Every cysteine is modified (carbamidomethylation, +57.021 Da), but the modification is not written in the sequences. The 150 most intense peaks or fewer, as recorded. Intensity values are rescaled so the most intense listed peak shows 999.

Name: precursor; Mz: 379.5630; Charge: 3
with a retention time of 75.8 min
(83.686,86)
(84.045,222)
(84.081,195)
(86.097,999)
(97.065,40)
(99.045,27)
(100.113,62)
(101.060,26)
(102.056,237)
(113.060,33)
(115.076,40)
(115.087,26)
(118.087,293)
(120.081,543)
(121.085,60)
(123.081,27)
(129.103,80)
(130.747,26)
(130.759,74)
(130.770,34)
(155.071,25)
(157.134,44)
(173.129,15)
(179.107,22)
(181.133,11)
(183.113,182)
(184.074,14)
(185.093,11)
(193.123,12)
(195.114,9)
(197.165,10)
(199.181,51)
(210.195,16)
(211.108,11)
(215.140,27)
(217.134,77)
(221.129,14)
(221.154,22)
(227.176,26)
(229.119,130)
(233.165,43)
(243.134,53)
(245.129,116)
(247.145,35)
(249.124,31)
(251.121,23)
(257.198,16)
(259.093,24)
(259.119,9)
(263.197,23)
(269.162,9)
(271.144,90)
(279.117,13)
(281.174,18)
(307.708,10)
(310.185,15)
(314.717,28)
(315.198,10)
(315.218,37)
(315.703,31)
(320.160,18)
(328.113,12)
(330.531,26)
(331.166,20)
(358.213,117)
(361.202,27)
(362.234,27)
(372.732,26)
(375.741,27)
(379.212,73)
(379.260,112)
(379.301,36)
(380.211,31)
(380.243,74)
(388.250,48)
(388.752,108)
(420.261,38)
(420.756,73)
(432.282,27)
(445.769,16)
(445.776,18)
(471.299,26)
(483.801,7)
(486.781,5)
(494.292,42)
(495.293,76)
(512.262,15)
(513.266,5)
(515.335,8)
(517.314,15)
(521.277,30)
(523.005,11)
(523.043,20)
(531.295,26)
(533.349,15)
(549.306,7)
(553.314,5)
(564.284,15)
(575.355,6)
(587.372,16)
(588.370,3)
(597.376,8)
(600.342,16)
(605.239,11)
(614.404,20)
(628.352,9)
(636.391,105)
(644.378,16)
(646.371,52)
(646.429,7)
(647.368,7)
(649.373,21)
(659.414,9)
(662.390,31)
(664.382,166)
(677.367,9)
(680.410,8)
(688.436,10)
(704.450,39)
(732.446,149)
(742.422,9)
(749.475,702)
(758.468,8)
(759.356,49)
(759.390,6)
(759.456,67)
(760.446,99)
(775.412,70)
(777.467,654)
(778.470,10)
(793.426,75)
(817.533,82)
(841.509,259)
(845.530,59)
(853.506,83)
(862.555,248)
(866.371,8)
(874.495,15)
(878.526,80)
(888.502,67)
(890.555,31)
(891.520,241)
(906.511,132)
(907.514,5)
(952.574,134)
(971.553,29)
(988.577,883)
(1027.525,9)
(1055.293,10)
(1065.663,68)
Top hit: KKYPFILEV 0.99
Intensity explained: 48%
Bond coverage: 7 of 8
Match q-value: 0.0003
From protein: Protein CEBPZOS (CEBPZOS, A8MTT3)
Residues: 46-54
Peak labels: immonium L/I (86.097) | a_6+ (749.475) | b_6+ (777.467) | immonium F (120.081) | y_1+ (118.087) | a_7+ (862.555) | immonium E (102.056) | immonium E-H2O (84.045) | immonium K-NH3 (84.081) | b_5+ (664.382) | y_2-H2O+ (229.119) | internal-PFI (358.213) | a_5+ (636.391) | b_6-NH3+ (760.446) | b_2++ (129.103) | b_6-H2O+ (759.456) | immonium F iso1 (121.085) | b_5-H2O+ (646.371) | b_3+ (420.261) | b_7+ (890.555) | internal-YPFI (521.277) | internal-PFIL (471.299) | b_7++ (445.776) | internal-PFILE (600.342) | b_2+ (257.198) | b_4+ (517.314) | b_6+ iso1 (778.470)

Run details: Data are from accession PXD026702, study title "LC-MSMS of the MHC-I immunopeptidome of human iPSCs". The origin of the sample is Homo sapiens. Enzyme field: none; sample not digested. Instrument for these spectra: Q Exactive HF.